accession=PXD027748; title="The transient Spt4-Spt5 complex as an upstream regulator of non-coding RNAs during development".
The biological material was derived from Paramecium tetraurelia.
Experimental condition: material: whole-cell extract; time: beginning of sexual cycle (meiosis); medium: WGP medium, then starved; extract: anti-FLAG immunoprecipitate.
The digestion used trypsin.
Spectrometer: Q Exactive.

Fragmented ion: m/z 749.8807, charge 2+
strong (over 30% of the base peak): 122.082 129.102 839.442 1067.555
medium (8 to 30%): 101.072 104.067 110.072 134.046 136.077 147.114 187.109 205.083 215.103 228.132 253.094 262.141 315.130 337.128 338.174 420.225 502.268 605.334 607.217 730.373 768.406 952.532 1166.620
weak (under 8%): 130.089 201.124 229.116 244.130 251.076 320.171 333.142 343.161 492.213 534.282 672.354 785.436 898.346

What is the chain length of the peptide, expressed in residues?
It has 14 residues.

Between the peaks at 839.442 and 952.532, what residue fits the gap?
The residue matching the gap of 113.090 is leucine or isoleucine (L/I), residue mass 113.084.

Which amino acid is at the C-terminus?
Aspartate, symbol D.

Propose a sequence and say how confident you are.
SIHPGLYAIDVQAD (very strong)

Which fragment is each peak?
{"1067.555": "b10", "839.442": "b8", "1166.620": "b11", "134.046": "y1", "136.077": "imm Y", "110.072": "imm H", "315.130": "y3-H2O", "768.406": "b7", "952.532": "b9", "187.109": "int DV-CO", "101.072": "imm Q", "205.083": "y2", "420.225": "b8^2", "215.103": "int DV", "502.268": "int PGLYA", "534.282": "b10^2", "343.161": "int DVQ", "320.171": "b3-H2O", "333.142": "y3", "201.124": "b2"}

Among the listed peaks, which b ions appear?
b2, b7, b8, b9, b10 and b11.

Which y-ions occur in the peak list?
y1, y2 and y3.

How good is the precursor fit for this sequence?
Theoretical m/z 749.8805; mass error +0.3 ppm.

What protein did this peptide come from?
Spt4/RpoE2 zinc finger domain-containing protein (GSPATT00003561001, A0E5Y1), residues 80 to 93 (not unique: other genes encoding it, 1).